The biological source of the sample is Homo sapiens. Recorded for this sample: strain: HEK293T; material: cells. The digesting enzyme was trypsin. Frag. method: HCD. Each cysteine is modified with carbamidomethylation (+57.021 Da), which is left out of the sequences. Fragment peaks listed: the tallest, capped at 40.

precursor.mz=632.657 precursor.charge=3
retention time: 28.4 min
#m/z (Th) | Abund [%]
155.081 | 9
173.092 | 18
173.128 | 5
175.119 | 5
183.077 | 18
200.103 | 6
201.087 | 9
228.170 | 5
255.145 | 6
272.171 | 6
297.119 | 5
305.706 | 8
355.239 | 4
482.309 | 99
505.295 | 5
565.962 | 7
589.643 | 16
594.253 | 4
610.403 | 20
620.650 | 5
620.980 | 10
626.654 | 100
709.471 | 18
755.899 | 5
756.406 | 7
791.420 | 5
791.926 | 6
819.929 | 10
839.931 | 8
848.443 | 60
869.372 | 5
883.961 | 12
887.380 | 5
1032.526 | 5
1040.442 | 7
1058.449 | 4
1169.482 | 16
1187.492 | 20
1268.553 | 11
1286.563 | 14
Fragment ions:
- 175.119: y1
- 272.171: y2
- 482.309: y4
- 610.403: y5
- 305.706: y5++
- 709.471: y6
- 355.239: y6++
- 505.295: y9++
- 755.899: y13++
- 791.420: y14++
- 819.929: y15++
- 848.443: y16++
- 565.962: y16+++
- 883.961: y17++
- 589.643: y17+++
- 201.087: b2
- 887.380: b9
- 1058.449: b11
- 1187.492: b12
- 594.253: b12++
- 1286.563: b13
- 255.145: y2-NH3
- 839.931: y16-NH3++
- 183.077: b2-H2O
- 297.119: b4-H2O
- 869.372: b9-H2O
- 1040.442: b11-H2O
- 1169.482: b12-H2O
- 1268.553: b13-H2O
- 173.092: a2
- 626.654: parent-H2O+++
- 228.170: VK internal
- 756.406: y13++ isotope
- 791.926: y14++ isotope
Peptide: EAGGASREENGEVKPLPR
Probability correct: 99%
Not ruled out: nothing close
PTMs: none
Calculated monoisotopic mass: 1894.9497 Da
Intensity explained: 93%
Backbone bonds with an ion: 12 of 17
From protein: Lysine-specific demethylase RSBN1L (RSBN1L, Q6PCB5)
Taxon: Homo sapiens
Neutral mass: 1894.949 Da